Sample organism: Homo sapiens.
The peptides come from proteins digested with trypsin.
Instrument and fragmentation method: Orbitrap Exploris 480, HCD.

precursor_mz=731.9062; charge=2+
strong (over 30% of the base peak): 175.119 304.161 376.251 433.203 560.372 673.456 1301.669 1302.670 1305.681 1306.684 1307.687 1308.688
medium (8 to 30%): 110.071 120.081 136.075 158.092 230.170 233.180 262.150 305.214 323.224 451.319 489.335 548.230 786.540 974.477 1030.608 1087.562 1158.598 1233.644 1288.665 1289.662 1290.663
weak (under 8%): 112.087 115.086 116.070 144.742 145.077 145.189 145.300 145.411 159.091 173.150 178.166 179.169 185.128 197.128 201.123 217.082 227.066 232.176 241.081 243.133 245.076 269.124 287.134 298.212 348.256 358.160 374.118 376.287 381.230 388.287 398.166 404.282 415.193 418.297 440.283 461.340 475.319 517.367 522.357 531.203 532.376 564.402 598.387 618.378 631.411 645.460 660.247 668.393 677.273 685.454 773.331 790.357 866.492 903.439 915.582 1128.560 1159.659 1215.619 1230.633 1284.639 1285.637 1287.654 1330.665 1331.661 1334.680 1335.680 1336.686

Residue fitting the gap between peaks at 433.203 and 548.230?
Gap 115.027: aspartate (D), residue mass 115.027.

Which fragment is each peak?
175.119 -> y(1) | 433.203 -> y(3) | 304.161 -> y(2) | 673.456 -> b(4) | 560.372 -> b(3) | 376.251 -> b(1) | 489.335 -> b(2) | 548.230 -> y(4) | 305.214 -> tag ion | 1087.562 -> y(9) | 974.477 -> y(8) | 786.540 -> b(5) | 1030.608 -> b(7) | 158.092 -> y(1)-NH3 | 348.256 -> a(1) | 915.582 -> b(6) | 903.439 -> y(7) | 790.357 -> y(6) | 287.134 -> y(2)-NH3 | 1159.659 -> b(8) | 677.273 -> y(5) | 531.203 -> y(4)-NH3 | 415.193 -> y(3)-H2O | 112.087 -> immonium R-NH3 | 461.340 -> a(2) | 374.118 -> internal EDE | 298.212 -> internal LAL | 660.247 -> y(5)-NH3 | 773.331 -> y(6)-NH3 | 358.160 -> internal LED | 532.376 -> a(3) | 645.460 -> a(4)

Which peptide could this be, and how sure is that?
[TMTpro]-ALALLEDEER
Certainty: 99%
Lower-ranked matches: n/a

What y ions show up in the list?
y1, y2, y3, y4, y5, y6, y7, y8 and y9.